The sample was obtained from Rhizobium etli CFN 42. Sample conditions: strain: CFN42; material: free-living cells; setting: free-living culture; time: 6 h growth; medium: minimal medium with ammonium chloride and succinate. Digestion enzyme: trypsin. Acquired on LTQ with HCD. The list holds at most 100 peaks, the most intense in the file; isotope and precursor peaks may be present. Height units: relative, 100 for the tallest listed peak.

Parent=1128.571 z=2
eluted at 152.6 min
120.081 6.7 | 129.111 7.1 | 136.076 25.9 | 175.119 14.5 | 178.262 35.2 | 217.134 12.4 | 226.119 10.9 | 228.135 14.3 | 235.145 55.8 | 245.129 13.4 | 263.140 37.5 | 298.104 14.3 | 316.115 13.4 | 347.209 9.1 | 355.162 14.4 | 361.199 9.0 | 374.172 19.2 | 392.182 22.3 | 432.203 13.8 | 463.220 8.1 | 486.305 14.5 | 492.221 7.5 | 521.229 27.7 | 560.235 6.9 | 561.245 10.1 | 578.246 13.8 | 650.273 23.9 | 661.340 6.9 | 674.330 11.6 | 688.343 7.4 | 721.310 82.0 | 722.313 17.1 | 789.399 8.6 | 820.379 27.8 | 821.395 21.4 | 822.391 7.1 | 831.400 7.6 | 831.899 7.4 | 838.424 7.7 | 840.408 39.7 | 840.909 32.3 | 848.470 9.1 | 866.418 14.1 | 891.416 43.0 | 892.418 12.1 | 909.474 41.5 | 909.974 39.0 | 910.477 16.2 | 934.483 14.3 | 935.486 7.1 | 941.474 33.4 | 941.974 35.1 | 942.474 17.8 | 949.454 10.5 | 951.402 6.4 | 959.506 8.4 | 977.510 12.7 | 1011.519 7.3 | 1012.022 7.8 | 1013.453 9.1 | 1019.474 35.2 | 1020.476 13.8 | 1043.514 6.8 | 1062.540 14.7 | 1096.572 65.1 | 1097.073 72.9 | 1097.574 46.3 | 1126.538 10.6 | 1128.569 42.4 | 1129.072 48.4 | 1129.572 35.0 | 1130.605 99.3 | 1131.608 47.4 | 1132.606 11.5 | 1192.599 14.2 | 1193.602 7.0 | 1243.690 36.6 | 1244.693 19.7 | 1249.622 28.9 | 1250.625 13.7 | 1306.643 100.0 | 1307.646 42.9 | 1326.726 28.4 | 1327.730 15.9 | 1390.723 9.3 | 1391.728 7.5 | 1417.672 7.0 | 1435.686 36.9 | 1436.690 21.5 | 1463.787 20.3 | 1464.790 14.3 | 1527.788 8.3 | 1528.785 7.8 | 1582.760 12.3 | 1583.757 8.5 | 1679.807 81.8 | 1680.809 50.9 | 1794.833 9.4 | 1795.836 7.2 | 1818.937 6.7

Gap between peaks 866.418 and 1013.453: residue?
The residue matching the gap of 147.035 is methionine (M) with oxidation, residue mass 147.035.

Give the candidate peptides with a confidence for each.
VAGFPQEHM(ox)LPVLFIEC(cam)PR [firm]

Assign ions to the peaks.
Imm-F 120.08
y1 175.12
b3 228.14
int(PQE) 355.16
y3 432.20
int(PQEH) 492.22
y4 561.25
y5 674.33
y6 821.40
y6 isotope 822.39
a8 838.42
b8 866.42
y15-64^2 909.47
y15-64^2 isotope 909.97
y15-64^2 2nd isotope 910.48
y7 934.48
y7 isotope 935.49
y15^2 941.47
y15^2 isotope 941.97
y15^2 2nd isotope 942.47
b9-64 949.45
y17-64^2 1011.52
y17-64^2 isotope 1012.02
b9 1013.45
y17^2 1043.51
b10-64 1062.54
prec-64^2 1096.57
prec-64^2 isotope 1097.07
prec-64^2 2nd isotope 1097.57
b10 1126.54
prec^2 1128.57
prec^2 isotope 1129.07
prec^2 2nd isotope 1129.57
y9 1130.61
y9 isotope 1131.61
y9 2nd isotope 1132.61
y10 1243.69
y10 isotope 1244.69
y11-64 1326.73
y11-64 isotope 1327.73
y11 1390.72
y11 isotope 1391.73
y12-64 1463.79
y12-64 isotope 1464.79
y12 1527.79
y12 isotope 1528.79

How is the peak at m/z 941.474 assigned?
The m/z 941.474 peak is y15^2, meaning the last 15 residues (PQEHMLPVLFIECPR), charge 2+.

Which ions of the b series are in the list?
b3, b8, b9 and b10.

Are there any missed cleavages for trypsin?
Count: 0.

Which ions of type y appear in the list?
y1, y3, y4, y5, y6, y7, y9, y10, y11, y12, y15 and y17.